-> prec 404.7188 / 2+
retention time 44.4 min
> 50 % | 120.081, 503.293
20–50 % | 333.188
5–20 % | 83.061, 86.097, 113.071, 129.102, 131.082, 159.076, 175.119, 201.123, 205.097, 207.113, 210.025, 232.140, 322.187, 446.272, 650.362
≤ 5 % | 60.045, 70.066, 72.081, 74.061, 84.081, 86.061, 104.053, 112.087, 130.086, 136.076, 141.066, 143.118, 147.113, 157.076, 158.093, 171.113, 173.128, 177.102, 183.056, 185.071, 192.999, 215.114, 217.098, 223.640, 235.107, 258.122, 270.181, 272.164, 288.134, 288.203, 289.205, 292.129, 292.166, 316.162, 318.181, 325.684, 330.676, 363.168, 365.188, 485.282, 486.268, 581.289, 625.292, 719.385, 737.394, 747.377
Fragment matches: imm(F) at 120.081, y5 at 503.293, y3 at 333.188, internal SF-CO at 207.113, y6 at 650.362, imm(L/I) at 86.097, a2 at 131.082, y4 at 446.272, b2 at 159.076, y1 at 175.119, internal FG at 205.097, y2 at 232.140, y6 2+ at 325.684, y3-NH3 at 316.162, imm(S) at 60.045, y7 at 737.394, b3-H2O at 288.134, internal SF at 235.107, internal FG-CO at 177.102, y1-NH3 at 158.093, internal SFG at 292.129, y2-NH3 at 215.114, y5-H2O at 485.282, imm(T) at 74.061, y5-NH3 at 486.268, b2-H2O at 141.066, internal GL at 171.113, internal GL-CO at 143.118, imm(R-NH3) at 112.087, internal FGL at 318.181, b4 at 363.168, internal SF-H2O at 217.098, y4 2+ at 223.640, y7-H2O at 719.385
Suggested sequence: ASFGLTGR (99%)
PTMs: none; Molecular formula: C35H57N11O11; Calculated mass: 807.4239 Da; Error: -1.1 ppm; Explained intensity: 80%; Backbone bonds with an ion: 7 of 7; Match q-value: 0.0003

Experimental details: Taxonomy: Segatella baroniae B14. Conditions of this sample: strain: B14; material: cells; medium: M2-B. The proteins underwent trypsin digestion. Fragment spectra were generated by HCD and measured on Q Exactive HF.